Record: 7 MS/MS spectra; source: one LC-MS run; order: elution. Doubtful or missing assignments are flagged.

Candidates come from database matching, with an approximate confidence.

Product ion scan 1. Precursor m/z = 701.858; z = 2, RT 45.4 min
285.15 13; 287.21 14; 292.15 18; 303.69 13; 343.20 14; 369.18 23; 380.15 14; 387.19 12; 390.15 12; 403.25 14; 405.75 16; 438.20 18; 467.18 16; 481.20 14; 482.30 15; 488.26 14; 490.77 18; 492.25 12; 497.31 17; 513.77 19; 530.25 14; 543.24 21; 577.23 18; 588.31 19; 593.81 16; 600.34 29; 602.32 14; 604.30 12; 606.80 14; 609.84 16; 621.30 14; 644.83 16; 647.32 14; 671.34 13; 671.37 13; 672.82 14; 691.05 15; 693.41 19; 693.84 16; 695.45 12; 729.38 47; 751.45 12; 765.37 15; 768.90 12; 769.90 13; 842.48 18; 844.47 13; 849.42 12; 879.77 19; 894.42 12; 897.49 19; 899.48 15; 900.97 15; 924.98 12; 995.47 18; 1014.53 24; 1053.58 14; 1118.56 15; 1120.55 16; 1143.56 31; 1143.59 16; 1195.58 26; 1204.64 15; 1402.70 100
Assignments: none
Peptide call: unassigned

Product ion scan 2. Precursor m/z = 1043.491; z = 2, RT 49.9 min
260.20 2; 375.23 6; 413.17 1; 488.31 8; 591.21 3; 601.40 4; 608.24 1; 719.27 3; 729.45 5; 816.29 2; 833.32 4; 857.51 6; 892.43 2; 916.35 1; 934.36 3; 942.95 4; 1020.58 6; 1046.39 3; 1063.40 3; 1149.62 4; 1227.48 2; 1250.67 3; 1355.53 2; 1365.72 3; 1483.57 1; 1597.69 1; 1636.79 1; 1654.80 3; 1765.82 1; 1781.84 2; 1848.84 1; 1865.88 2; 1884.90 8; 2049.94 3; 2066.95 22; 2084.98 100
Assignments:
260.20  y2
375.23  y3
488.31  y4
601.40  y5
934.36  b8
1063.40  b9
916.35  b8-H2O
Peptide call: SEM[Oxidation]EAQNQEYKMLLDIK - 90%
Explained intensity: 12%
Bond coverage: 6 of 16

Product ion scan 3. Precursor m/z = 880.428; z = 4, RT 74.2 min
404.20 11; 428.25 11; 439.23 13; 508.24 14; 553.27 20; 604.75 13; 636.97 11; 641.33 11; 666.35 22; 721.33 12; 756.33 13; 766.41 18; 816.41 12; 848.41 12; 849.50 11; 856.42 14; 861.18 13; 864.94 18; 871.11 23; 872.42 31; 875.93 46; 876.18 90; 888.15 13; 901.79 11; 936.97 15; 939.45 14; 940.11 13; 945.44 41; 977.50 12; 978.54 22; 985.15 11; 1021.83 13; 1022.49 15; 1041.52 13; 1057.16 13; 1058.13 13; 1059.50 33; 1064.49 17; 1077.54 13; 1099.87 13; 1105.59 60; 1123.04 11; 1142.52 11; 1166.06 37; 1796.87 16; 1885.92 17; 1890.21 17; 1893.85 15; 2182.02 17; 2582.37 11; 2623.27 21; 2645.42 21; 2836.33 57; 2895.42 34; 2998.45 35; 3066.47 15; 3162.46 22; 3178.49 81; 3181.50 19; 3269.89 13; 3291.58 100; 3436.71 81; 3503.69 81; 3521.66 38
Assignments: none
Peptide call: none found

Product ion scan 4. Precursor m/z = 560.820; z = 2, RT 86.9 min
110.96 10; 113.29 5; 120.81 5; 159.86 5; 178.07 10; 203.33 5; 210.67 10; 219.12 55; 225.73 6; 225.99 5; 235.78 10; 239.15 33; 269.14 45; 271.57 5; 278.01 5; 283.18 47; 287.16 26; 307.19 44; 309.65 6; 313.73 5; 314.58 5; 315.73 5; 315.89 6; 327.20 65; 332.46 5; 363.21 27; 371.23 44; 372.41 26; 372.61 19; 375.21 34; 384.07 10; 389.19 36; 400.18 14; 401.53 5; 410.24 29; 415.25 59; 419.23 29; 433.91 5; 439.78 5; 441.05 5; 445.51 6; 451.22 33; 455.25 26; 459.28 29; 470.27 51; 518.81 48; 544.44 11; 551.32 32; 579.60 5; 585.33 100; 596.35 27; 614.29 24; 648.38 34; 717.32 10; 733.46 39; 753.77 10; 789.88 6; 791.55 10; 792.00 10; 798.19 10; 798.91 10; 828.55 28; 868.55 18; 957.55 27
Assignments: none
Peptide call: unidentified

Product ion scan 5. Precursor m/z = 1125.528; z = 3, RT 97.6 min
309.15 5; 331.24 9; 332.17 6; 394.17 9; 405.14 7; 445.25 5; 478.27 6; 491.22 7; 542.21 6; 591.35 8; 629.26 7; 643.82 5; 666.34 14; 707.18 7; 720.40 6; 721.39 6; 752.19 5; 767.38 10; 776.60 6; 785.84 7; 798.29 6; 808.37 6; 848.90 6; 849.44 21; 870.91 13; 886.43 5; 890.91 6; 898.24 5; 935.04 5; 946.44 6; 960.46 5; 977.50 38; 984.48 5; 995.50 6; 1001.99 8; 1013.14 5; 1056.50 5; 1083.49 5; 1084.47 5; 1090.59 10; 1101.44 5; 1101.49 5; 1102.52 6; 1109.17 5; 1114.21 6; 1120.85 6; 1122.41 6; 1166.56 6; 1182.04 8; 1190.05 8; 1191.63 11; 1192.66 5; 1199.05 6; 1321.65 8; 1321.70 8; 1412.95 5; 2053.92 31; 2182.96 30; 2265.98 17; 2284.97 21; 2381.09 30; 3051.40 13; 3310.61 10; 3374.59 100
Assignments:
331.24  y3
478.27  y4
591.35  y5
720.40  y6
849.44  y7
977.50  y8
1090.59  y9
1191.63  y10
946.44  b16++
960.46  y8-NH3
870.91  y14-H2O++
666.34  b6-NH3
767.38  b7-NH3
1083.49  b18-H2O++
2381.09  b20-NH3
445.25  internal-LM[Oxidation]AL
Peptide call: QVLDNLTMEKSDLEM[Oxidation]QYETLQEELM[Oxidation]ALK - 55% or QVLDNLTM[Oxidation]EKSDLEMQYETLQEELM[Oxidation]ALK - 35%
The doubt is over which residue is modified.

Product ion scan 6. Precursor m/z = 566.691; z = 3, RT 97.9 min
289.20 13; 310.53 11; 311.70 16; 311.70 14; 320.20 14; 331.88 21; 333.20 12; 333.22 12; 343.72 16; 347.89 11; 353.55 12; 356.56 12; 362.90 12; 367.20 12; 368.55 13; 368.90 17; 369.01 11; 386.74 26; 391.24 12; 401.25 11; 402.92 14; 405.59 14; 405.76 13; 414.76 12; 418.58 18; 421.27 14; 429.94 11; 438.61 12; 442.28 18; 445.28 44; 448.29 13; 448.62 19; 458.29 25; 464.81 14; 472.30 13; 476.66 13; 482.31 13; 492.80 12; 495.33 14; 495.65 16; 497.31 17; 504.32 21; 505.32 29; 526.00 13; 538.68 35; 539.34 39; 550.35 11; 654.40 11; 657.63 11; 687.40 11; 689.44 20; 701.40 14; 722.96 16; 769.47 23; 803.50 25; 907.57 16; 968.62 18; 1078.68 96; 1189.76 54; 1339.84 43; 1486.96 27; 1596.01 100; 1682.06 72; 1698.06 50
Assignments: none
Peptide call: not identified

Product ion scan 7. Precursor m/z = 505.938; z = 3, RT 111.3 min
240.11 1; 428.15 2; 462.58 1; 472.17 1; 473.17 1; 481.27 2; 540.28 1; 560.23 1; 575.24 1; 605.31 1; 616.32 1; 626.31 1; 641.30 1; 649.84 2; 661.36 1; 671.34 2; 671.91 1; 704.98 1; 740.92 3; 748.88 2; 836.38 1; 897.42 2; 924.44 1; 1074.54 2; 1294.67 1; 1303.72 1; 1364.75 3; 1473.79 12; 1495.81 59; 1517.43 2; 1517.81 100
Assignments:
540.28  y9++
671.34  b12++
Peptide call: HLVSNGFKELSER - 45% or something else - 55%

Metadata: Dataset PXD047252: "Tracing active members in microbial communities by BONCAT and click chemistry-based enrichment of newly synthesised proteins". Organisms in this study: Saccharomyces cerevisiae and Escherichia coli str. K-12 substr. W3110. Conditions of this sample: material: biogas reactor cell suspension; treatment: ethanol with azidohomoalanine; time: 24 h; extract: newly synthesised protein eluate (amino acid-blocked streptavidin beads). Protein digestion was performed with trypsin. For these measurements the instrument was Bruker Daltonics timsTOF series.